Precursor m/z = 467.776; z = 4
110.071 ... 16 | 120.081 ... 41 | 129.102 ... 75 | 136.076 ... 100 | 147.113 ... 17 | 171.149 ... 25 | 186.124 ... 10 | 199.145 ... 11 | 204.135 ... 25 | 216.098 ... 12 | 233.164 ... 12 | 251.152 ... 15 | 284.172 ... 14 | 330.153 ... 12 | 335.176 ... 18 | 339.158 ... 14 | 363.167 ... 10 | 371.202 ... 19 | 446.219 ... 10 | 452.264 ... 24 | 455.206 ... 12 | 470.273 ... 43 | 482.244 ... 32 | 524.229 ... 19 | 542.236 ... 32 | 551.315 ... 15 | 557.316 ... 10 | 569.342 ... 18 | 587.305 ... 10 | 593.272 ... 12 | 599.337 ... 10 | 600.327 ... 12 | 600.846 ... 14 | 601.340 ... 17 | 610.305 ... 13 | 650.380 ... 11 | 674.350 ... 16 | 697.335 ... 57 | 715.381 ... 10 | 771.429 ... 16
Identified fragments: {"147.113": "y1+", "284.172": "y2+", "371.202": "y3+", "470.273": "y4+", "569.342": "y5+", "771.429": "y13++", "557.316": "y14+++", "199.145": "b2+", "600.846": "b10++", "650.380": "b11++", "129.102": "y1-H2O+", "452.264": "y4-H2O+", "171.149": "a2+", "110.071": "Imm-H", "120.081": "Imm-F"}
Proposed peptides:
1. VVKINQEFKNVVVSHK: confident
Mods: none
Formula: C85H142N24O23
Theoretical neutral mass: 1867.0680 Da
Share of listed intensity explained: 41%
Backbone bonds with an ion: 8 of 15
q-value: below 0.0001
From protein: Small ribosomal subunit protein bS1 (Celly_0178, F0RGI8)
Position in protein: 201-216

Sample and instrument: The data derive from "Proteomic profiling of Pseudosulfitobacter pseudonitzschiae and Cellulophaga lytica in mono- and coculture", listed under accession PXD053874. Species in the dataset: Cellulophaga lytica and Pseudosulfitobacter pseudonitzschiae. Sample details: material: cells from agar colonies; medium: RMAR agar (1.2% agar). Protease: trypsin. Instrument = Orbitrap Exploris 480; fragmentation = HCD.